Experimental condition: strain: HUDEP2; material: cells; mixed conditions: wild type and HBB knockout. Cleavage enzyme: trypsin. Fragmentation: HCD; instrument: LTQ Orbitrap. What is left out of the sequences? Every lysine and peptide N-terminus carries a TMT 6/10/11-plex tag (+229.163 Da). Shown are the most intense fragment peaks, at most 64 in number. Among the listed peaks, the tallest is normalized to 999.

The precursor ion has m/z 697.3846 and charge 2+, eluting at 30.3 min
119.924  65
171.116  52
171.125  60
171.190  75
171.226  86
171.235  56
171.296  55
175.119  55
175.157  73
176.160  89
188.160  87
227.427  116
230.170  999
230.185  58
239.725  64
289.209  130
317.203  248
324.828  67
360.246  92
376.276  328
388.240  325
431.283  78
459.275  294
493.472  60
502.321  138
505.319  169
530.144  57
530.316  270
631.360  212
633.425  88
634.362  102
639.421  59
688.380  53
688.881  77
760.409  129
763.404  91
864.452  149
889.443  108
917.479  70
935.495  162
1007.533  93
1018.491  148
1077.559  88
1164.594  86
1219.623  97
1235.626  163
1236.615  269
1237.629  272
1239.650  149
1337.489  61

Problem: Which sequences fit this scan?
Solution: SAAATEEEK (confidence 0.99)

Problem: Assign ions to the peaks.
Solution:
230.170: tag ion
289.209: a1
317.203: b1
360.246: a2
376.276: y1
388.240: b2
431.283: a3
459.275: b3
502.321: a4
505.319: y2
530.316: b4
631.360: b5
634.362: y3
688.380: precursor-H2O²⁺
688.881: precursor-H2O²⁺ isotope
760.409: b6
763.404: y4
864.452: y5
889.443: b7
917.479: y6-H2O
935.495: y6
1018.491: b8
1077.559: y8

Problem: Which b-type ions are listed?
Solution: b1, b2, b3, b4, b5, b6, b7 and b8.